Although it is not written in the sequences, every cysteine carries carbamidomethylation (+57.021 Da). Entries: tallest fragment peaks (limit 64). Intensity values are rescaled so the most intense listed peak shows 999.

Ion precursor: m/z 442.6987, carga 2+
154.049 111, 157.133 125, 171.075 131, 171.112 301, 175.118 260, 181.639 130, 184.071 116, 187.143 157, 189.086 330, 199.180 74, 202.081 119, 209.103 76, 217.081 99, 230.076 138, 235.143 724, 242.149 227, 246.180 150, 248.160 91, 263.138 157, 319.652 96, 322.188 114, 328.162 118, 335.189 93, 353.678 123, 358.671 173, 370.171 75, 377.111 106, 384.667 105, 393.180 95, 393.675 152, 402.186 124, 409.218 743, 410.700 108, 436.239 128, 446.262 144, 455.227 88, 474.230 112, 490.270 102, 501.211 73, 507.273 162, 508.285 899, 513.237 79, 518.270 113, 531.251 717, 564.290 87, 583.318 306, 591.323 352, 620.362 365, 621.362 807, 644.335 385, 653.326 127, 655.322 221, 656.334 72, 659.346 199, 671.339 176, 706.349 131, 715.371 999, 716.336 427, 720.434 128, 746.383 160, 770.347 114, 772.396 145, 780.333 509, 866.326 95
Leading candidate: NDM[+15.9949]GYIR (confidence 0.90)
Modified residues: oxidation on M3; Calculated mass: 883.3858 Da; Explained intensity: 19%; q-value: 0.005; Protein match: ADP-ribosylation factor-binding protein GGA2 (GGA2, P38817); Protein positions: 149-155; Taxon: Saccharomyces cerevisiae; Measured neutral mass: 883.383 Da; Residues whose order the peaks leave open: G4-I6
Assignments: {"175.118": "y1", "202.081": "a2", "230.076": "b2", "319.652": "y5-17^2", "328.162": "y5^2", "377.111": "b3", "410.700": "prec-64^2", "508.285": "y4", "591.323": "y5-64", "655.322": "y5", "706.349": "y6-64", "770.347": "y6"}
Probably mixed in: YVIATSTK (2+), giving y2 248.160, b2 263.138, y3 335.189, y4 436.239, y5 507.273, y6 620.362

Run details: Sampled organism(s): Saccharomyces cerevisiae. Sample details: strain: BY4741; material: isolated vacuoles; genotype: wild type; time: stationary phase. Cleaved with trypsin. The fragmentation method was HCD, and the measurements were made on Orbitrap Eclipse.